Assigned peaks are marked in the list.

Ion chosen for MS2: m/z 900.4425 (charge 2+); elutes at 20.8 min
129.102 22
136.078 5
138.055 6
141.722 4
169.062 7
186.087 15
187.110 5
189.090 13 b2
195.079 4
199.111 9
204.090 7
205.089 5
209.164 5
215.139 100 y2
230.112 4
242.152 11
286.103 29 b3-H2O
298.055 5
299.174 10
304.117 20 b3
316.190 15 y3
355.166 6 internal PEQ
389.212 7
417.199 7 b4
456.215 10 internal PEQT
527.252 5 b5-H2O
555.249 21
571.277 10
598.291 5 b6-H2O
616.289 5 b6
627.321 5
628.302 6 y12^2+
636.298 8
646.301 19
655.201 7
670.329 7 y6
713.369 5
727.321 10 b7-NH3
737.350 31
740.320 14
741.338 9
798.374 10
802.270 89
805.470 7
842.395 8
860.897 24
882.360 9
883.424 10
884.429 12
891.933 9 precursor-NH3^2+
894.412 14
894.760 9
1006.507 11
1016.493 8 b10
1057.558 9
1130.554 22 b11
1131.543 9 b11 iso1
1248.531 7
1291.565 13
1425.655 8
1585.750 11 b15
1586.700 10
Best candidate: TSDLQAQSKGNPEQTPV (0.99)
Precursor error: +0.4 ppm; Explained intensity: 37%; Bonds covered: 9 of 16; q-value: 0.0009; Protein's organism: Homo sapiens

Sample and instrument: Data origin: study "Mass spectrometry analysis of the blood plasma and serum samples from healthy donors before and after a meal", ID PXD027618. Biological source: Homo sapiens. Conditions of this sample: material: blood serum; clinical group: healthy; extract: endogenous peptides (below 10 kDa ultrafiltrate, C18 desalted). The peptides under study were measured in the absence of a protease digestion step. Acquisition was done on Q Exactive HF.